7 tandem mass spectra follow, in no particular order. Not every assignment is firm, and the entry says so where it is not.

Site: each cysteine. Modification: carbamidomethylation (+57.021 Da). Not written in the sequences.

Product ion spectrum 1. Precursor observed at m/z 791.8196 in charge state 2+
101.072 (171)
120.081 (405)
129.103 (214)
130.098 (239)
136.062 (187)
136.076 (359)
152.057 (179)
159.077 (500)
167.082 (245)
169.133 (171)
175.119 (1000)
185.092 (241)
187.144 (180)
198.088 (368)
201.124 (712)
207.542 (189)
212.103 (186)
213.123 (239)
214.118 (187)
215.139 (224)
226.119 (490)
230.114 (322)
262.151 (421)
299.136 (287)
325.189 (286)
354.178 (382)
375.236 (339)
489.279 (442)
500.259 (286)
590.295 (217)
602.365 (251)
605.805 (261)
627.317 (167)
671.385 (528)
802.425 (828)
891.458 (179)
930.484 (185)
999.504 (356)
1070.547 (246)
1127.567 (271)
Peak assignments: 175.119 [y1]; 375.236 [y3]; 489.279 [y4]; 602.365 [y5]; 159.077 [b2]; 671.385 [y6-98]; 802.425 [y7-98]; 930.484 [y8-98]; 299.136 [b4-98]; 101.072 [immonium Q]
Suggested sequence: TGT(ph)GASQMS(ph)LNSLR
Certainty: tentative, 60%
Could also be: TGTGAS(ph)QMS(ph)LNSLR [speculative, 35%]
The fragments leave the site open.
Source protein: Triacylglycerol lipase (NCU02148, Q7SER8)
Organism: Neurospora crassa
Observed mass: 1581.625 Da

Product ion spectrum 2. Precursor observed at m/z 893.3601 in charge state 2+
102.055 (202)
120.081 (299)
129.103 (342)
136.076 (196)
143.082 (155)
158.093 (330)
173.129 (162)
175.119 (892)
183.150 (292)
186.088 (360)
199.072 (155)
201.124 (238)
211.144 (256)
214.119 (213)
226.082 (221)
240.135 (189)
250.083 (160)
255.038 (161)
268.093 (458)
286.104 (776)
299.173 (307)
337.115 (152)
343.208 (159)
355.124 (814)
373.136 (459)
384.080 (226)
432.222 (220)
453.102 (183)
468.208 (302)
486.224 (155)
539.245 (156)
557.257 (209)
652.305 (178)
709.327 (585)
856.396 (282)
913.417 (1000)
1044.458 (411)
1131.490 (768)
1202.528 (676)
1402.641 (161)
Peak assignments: 175.119 [y1]; 432.222 [y4]; 652.305 [y6]; 709.327 [y7]; 856.396 [y8]; 913.417 [y9]; 1044.458 [y10]; 1131.490 [y11]; 1202.528 [y12]; 1402.641 [y14]; 255.038 [b2]; 384.080 [b3]; 158.093 [y1-17]; 286.104 [b3-98]; 373.136 [b4-98]; 453.102 [b4-18]; 486.224 [b5-98]; 557.257 [b6-98]; 173.129 [internal-SL-28]; 201.124 [internal-SL]; 102.055 [immonium E]; 120.081 [immonium F]; 136.076 [immonium Y]
Suggested sequence: SS(ph)ESLASMGFGGYGAER
Certainty: fair, 65%
Could also be: S(ph)SESLASMGFGGYGAER [speculative, 35%]
The fragments leave the site open.
Source protein: Spindle pole body component (NCU04535, Q7RY29)
Organism: Neurospora crassa
Observed mass: 1784.706 Da

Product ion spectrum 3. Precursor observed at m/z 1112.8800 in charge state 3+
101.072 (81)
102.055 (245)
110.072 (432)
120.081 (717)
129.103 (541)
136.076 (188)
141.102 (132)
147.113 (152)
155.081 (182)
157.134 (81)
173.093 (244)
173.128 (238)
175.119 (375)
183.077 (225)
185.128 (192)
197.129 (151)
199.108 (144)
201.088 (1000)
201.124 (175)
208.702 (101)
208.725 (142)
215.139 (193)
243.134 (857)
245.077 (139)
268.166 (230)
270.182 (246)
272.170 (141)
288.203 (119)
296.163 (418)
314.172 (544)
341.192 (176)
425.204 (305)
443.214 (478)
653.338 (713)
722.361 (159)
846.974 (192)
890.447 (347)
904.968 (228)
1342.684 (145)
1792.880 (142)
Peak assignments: 147.113 [y1]; 341.192 [y3]; 653.338 [y7]; 201.088 [b2]; 314.172 [b3]; 443.214 [b4]; 129.103 [y1-18]; 722.361 [y8-98]; 890.447 [y10-98]; 183.077 [b2-18]; 296.163 [b3-18]; 425.204 [b4-18]; 102.055 [a1]; 173.093 [a2]; 155.081 [internal-PG]; 157.134 [internal-AL-28]; 173.128 [internal-SI-28]; 185.128 [internal-AL]; 197.129 [internal-IT-18]; 201.124 [internal-SI]; 215.139 [internal-IT]; 243.134 [internal-LE]; 101.072 [immonium Q]; 110.072 [immonium H]; 120.081 [immonium F]
Suggested sequence: EALEIADASALLLHPNQFSITNPAS(ph)PGGTHGK
Certainty: good, 90%
Chemical formula: C143H227N40O50P
Share of listed intensity explained: 77%
Source protein: Nif-specific regulatory protein (NCU01599, F5HHR7)
Organism: Neurospora crassa
Observed mass: 3335.618 Da

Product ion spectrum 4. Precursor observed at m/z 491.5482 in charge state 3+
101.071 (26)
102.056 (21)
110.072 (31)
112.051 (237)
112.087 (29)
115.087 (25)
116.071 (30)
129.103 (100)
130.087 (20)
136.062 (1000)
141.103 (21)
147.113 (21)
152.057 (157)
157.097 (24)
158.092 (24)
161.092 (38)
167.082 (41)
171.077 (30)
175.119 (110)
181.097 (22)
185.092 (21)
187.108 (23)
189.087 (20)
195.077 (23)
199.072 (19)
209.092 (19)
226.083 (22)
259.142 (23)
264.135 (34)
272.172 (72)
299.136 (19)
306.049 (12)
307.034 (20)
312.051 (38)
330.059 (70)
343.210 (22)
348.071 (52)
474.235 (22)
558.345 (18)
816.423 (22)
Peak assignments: 175.119 [y1]; 272.172 [y2]; 343.210 [y3]; 816.423 [y7]; 189.087 [b2]; 158.092 [y1-17]; 171.077 [b2-18]; 161.092 [a2]; 102.056 [immonium E]; 112.087 [immonium R-17]
Suggested sequence: TSAS(ph)ETEESKAPR
Certainty: tentative, 50%
Could also be: TSASET(ph)EESKAPR [speculative, 20%]; TS(ph)ASETEESKAPR [speculative, 15%]
The fragments leave the site open.
Source protein: Snf1 kinase complex beta-subunit Gal83 (NCU03837, Q7S744)
Organism: Neurospora crassa
Observed mass: 1471.623 Da

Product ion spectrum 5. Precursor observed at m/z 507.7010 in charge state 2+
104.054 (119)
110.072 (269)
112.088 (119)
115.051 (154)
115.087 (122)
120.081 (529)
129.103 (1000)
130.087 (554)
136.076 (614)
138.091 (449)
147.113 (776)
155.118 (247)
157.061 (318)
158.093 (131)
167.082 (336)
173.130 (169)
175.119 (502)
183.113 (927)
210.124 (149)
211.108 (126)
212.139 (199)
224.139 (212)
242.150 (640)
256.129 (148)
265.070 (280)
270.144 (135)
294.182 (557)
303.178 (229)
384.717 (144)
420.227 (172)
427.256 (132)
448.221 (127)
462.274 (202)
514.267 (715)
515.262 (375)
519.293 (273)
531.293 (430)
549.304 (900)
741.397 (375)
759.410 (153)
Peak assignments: 147.113 [y1]; 294.182 [y2]; 129.103 [y1-18]; 130.087 [y1-17]; 462.274 [y4-98]; 549.304 [y5-98]; 157.061 [b2-98]; 270.144 [b3-98]; 120.081 [immonium F]
Suggested sequence: SS(ph)ISS(ph)VFK
Certainty: tentative, 50%
Could also be: S(ph)SISS(ph)VFK [speculative, 35%]; SS(ph)IS(ph)SVFK [speculative, 10%]; S(ph)SIS(ph)SVFK [speculative, 5%]
The fragments leave the site open.
Source protein: Uncharacterized protein (NCU01283, V5IMD1)
Organism: Neurospora crassa
Observed mass: 1013.387 Da

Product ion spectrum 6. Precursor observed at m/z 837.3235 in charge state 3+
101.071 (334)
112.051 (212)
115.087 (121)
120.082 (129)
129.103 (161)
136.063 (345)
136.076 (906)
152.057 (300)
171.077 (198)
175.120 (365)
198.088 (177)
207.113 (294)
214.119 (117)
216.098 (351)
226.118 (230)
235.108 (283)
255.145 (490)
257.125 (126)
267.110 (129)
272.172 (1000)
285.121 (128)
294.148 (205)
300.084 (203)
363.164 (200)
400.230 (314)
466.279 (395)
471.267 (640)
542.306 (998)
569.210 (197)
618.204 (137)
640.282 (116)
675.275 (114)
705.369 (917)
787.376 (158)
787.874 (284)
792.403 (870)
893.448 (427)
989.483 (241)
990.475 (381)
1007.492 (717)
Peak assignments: 175.120 [y1]; 272.172 [y2]; 400.230 [y3]; 471.267 [y4]; 542.306 [y5]; 705.369 [y6]; 792.403 [y7]; 893.448 [y8]; 1007.492 [y9]; 235.108 [b2]; 363.164 [b3]; 255.145 [y2-17]; 989.483 [y9-18]; 990.475 [y9-17]; 675.275 [b6-98]; 207.113 [a2]; 198.088 [internal-NT-18]; 214.119 [internal-VN]; 216.098 [internal-NT]; 226.118 [internal-QP]; 257.125 [internal-QQ]; 101.071 [immonium Q]; 136.076 [immonium Y]
Suggested sequence: YAQQS(ph)DYDS(ph)DAVNTSYAAQPR
Certainty: tentative, 60%
Could also be: YAQQS(ph)DY(ph)DSDAVNTSYAAQPR [speculative, 20%]; YAQQSDY(ph)DS(ph)DAVNTSYAAQPR [speculative, 15%]
The fragments leave the site open.
Source protein: Uncharacterized protein (NCU16972, V5IM67)
Organism: Neurospora crassa
Observed mass: 2508.949 Da

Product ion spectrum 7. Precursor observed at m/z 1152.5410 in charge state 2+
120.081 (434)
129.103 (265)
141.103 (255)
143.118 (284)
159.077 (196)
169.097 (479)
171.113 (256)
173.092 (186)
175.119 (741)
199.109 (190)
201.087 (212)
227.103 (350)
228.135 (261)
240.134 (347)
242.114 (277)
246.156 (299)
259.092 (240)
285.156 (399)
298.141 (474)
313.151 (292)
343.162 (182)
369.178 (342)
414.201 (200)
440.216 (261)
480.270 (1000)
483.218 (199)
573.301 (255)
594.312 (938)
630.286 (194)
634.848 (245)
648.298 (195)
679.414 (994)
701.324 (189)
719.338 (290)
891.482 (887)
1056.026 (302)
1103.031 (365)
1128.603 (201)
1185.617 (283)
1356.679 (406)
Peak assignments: 175.119 [y1]; 246.156 [y2]; 480.270 [y4]; 594.312 [y5]; 891.482 [y8]; 159.077 [b2]; 1128.603 [y11-98]; 1185.617 [y12-98]; 1356.679 [y14-98]; 242.114 [b3-18]; 313.151 [b4-18]; 414.201 [b5-18]; 648.298 [b7-18]; 719.338 [b8-18]; 141.103 [internal-PA-28]; 143.118 [internal-IG-28]; 169.097 [internal-PA]; 171.113 [internal-IG]; 173.092 [internal-AT]; 199.109 [internal-PT]; 285.156 [internal-IGN]; 120.081 [immonium F]
Suggested sequence: SATATSFAIGNGPAS(ph)PTVNPHAR
Certainty: good, 90%
Chemical formula: C95H151N30O35P
Share of listed intensity explained: 60%
Source protein: Uncharacterized protein (NCU07238, Q7RWA8)
Organism: Neurospora crassa
Observed mass: 2303.067 Da

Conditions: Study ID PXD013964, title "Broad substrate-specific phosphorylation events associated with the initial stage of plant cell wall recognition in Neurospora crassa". Source species: Neurospora crassa. The peptides come from proteins digested with trypsin. Data were collected on Q Exactive.